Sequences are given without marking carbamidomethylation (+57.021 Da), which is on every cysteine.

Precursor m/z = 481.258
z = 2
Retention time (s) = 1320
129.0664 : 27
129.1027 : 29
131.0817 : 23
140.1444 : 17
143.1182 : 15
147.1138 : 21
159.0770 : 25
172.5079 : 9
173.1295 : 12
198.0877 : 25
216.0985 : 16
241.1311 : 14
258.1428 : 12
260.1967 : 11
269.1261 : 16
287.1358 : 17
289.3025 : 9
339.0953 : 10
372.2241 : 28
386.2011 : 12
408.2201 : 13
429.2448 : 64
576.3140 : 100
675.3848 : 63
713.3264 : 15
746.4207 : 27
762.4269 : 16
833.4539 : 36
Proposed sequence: GASAVFGPQK
Match confidence: secure
Elemental formula: C43H68N12O13
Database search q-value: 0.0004
Order not shown by the fragments: G1-A2, P8-Q9
Ions assigned:
- b2, 129.07
- y1-H2O, 129.10
- int(AS-CO), 131.08
- y1, 147.11
- int(AS), 159.08
- b3-H2O, 198.09
- b3, 216.10
- y2-NH3, 258.14
- b4-H2O, 269.13
- b4, 287.14
- y3, 372.22
- b5, 386.20
- y8-H2O^2+, 408.22
- y4, 429.24
- y5, 576.31
- y6, 675.38
- y7, 746.42
- y8, 833.45

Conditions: The peptides result from digestion with trypsin. The spectra come from LTQ Orbitrap Elite, and fragmentation was by HCD.